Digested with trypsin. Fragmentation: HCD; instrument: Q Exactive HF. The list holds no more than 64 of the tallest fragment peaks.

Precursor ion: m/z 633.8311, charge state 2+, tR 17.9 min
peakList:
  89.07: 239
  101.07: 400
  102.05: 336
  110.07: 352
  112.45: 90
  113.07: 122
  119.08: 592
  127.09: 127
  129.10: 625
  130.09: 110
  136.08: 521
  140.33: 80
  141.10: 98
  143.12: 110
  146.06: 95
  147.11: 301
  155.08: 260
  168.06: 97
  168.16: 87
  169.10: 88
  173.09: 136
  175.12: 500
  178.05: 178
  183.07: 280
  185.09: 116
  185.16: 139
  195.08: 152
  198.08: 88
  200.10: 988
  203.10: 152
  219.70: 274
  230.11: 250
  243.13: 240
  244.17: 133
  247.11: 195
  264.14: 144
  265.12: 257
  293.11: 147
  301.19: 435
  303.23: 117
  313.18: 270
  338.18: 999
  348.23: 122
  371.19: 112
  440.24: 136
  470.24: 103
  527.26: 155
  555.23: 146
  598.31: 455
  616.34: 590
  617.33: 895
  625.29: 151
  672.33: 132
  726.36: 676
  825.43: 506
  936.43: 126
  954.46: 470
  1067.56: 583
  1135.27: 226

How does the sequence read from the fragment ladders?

A neutral mass of 1265.648 Da follows from the precursor at m/z 633.8311 with charge 2+.

For the y series, read from the C-terminus and start from water plus a proton (19.018):
y1 175.12: +156.10 = R
y3 440.24: +265.12 = perhaps H + Q (order unknown)
y4 527.26: +87.02 = S
y5 598.31: +71.05 = A
y6 726.36: +128.05 = Q
y7 825.43: +99.07 = V
y8 954.46: +129.03 = E
y9 1067.56: +113.10 = L/I
Delta mass, final y ion to intact peptide (MH+): 199.09 = perhaps A + Q (order unknown)

b-ion ladder, read starting at the N-terminus, from a single proton (1.007):
b2 200.10: +199.09 = perhaps A + Q (order unknown)
b3 313.18: +113.08 = L/I

These steps get as far as <199.09>LEVQAS<265.12>R, leaving the gaps open. Each L may be isoleucine.

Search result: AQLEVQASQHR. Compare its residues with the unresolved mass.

- AQ: calculated 199.096, observed 199.09
- QH: calculated 265.117, observed 265.12
Calculated mass 1265.648 Da; observed 1265.648 Da.

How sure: 99%
Peak annotations: imm. Q (101.07) | imm. E (102.05) | imm. H (110.07) | y1 (175.12) | b2-17 (183.07) | b2 (200.10) | b3 (313.18) | y3 (440.24) | y4 (527.26) | y5 (598.31) | y6 (726.36) | y7 (825.43) | y8 (954.46) | y9 (1067.56)